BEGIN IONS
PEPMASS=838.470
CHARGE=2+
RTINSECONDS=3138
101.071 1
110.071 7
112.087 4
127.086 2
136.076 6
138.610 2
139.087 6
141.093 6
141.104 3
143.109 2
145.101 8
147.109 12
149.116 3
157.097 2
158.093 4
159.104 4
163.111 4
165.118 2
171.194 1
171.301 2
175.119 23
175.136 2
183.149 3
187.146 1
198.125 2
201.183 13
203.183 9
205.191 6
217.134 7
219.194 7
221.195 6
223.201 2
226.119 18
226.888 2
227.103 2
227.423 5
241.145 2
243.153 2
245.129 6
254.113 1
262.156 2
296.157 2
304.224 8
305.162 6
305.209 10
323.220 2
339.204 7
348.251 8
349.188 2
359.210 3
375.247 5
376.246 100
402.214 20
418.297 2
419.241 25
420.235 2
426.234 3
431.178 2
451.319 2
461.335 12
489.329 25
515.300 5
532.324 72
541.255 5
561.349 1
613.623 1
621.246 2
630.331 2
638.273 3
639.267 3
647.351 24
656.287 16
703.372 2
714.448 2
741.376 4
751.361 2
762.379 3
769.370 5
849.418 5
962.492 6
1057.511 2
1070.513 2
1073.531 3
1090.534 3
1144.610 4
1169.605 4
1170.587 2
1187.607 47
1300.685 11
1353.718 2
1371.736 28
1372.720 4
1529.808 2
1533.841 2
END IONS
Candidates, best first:
1) (+304.21)-ALPQLSDDIPFR (near certain, 99%)
Modifications: an iTRAQ 8-plex tag on the N-terminus; Monoisotopic mass: 1674.9248 Da; Bonds covered: 10 of 11; Neutral mass: 1674.925 Da; Order not shown by the fragments: P10-F11
Peak annotations: [(376.246, "b1"), (532.324, "y4"), (1187.607, "y10"), (489.329, "b2"), (419.241, "y3"), (647.351, "y5"), (175.119, "y1"), (402.214, "y3-NH3"), (226.119, "internal PQ"), (656.287, "internal PQLSDD"), (461.335, "a2"), (1300.685, "y11"), (348.251, "a1"), (217.134, "internal PF-CO"), (339.204, "internal LPQ"), (962.492, "y8"), (245.129, "internal PF"), (305.162, "y2-NH3"), (849.418, "y7"), (515.300, "y4-NH3"), (1144.610, "b8"), (158.093, "y1-NH3"), (1169.605, "y10-H2O"), (112.087, "Imm-R-NH3"), (762.379, "y6"), (1073.531, "y9-NH3"), (1090.534, "y9"), (426.234, "internal PQLS"), (431.178, "internal LSDD"), (714.448, "b4"), (630.331, "y5-NH3"), (1170.587, "y10-NH3"), (198.125, "internal PQ-CO"), (101.071, "Imm-Q")]

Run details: The biological material was derived from Capra hircus. The sample: strain: Anhui white goat; material: ovary; itraq mix: prepubertal and pubertal ovaries. Proteolysis: trypsin. Instrument | Q Exactive HF.